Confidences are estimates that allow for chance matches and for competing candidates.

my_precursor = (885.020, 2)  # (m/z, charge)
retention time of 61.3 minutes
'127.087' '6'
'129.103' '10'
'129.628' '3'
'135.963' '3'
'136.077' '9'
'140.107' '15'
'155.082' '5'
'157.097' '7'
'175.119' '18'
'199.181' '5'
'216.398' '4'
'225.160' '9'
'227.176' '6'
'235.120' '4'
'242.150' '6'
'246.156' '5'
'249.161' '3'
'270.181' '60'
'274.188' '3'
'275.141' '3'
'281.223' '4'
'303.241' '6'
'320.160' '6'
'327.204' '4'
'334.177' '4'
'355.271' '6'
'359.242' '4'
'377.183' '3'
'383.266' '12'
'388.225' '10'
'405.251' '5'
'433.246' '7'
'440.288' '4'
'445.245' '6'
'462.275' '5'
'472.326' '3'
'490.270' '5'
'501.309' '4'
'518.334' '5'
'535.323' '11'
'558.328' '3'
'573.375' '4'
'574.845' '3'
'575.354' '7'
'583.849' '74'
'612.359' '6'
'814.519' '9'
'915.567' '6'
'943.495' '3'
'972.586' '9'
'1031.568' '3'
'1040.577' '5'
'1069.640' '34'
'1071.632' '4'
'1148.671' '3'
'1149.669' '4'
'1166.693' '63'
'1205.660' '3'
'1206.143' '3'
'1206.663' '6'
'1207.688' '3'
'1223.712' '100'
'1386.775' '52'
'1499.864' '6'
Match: GVLLYGPPGTGK(prop)TLLAR, 0.90
PTMs: propionylation on K12 | Monoisotopic mass: 1768.0247 Da | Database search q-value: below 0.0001 | Organism: Homo sapiens | Precursor neutral mass: 1768.025 Da | Order not shown by the fragments: G1-V2, G11-K12
Fragment assignments: 1223.71 is y12, 583.85 is y11++, 1166.69 is y11, 270.18 is b3, 1386.78 is y13, 1069.64 is y10, 175.12 is y1, 383.27 is b4, 535.32 is y10++, 129.10 is a2, 814.52 is y7, 972.59 is y9, 136.08 is imm. Y, 157.10 is b2, 1499.86 is y14, 355.27 is a4, 242.15 is internal GK(prop), 612.36 is y12++, 227.18 is internal LL, 127.09 is internal GP-CO, 915.57 is y8, 199.18 is internal LL-CO, 246.16 is y2, 155.08 is internal GP, 334.18 is internal LYG, 573.38 is y5, 359.24 is y3, 1149.67 is y11-NH3, 1148.67 is y11-H2O, 574.85 is y11-H2O++, 472.33 is y4

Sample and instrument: The sample originates from Homo sapiens. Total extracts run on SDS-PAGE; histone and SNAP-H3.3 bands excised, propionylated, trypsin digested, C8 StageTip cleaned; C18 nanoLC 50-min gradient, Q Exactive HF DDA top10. Recorded for this sample: strain: U2OS; material: cells (histone gel bands from total extract). Digestion was done with trypsin. Instrument and fragmentation method: Q Exactive HF, HCD.